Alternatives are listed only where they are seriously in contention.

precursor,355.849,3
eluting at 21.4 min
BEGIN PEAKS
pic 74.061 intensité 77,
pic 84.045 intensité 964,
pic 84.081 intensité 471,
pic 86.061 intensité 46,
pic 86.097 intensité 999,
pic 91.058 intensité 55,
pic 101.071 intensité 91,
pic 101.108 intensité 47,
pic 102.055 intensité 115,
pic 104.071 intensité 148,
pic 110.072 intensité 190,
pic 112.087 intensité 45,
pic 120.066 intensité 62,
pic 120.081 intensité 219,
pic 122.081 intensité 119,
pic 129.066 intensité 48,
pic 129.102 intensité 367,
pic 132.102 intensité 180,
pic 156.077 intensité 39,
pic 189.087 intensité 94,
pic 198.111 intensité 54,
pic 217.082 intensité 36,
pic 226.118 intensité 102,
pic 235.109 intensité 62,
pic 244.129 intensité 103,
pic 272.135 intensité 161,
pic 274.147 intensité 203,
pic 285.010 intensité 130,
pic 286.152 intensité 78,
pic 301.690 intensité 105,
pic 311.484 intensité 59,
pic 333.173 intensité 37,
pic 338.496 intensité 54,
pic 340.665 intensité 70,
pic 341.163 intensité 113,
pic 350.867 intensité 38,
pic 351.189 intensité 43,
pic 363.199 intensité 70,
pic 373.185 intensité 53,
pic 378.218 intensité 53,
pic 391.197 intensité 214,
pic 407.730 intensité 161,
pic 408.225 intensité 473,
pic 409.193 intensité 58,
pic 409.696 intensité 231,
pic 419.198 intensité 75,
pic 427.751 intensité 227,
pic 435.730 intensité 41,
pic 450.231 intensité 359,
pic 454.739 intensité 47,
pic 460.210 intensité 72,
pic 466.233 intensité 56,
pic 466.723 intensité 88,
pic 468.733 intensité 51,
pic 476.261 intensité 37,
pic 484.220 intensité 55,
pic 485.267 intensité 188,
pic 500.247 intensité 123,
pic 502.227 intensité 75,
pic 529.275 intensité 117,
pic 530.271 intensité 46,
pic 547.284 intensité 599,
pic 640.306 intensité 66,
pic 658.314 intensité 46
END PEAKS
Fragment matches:
120.066,y1 +T
363.199,y3 +RS
450.231,y4 +S
547.284,y5 +P
274.147,y5(2+)
244.129,b2 +KD
391.197,b3 +F
102.055,y1-18
189.087,y2-18
529.275,y5-18
658.314,y6-17
226.118,b2-18
373.185,b3-18
502.227,b4-17
101.108,a1
74.061,immonium T
84.045,immonium Q-17
84.081,immonium K-17
101.071,immonium Q
112.087,immonium R-17
120.081,immonium F
Peptide: KDFQPSRST, secure, 99%
Mods: none | Protein: Coatomer subunit beta' (COPB2, P35606) | Residues: 840-848 | Species: Homo sapiens | Neutral mass: 1064.525 Da | Residues whose order the peaks leave open: K1-D2, R7-S8

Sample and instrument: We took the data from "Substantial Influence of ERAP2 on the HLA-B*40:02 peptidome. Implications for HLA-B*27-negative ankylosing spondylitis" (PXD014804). Sample organism: Homo sapiens. The sample: strain: HMy2.C1R transfected with HLA-B*40:02; material: B lymphoblastoid cells; extract: HLA class I-bound peptides (W6/32 immunoaffinity, acid elution). These peptides were analyzed without prior protease digestion. How were the spectra acquired? On Q Exactive, using HCD.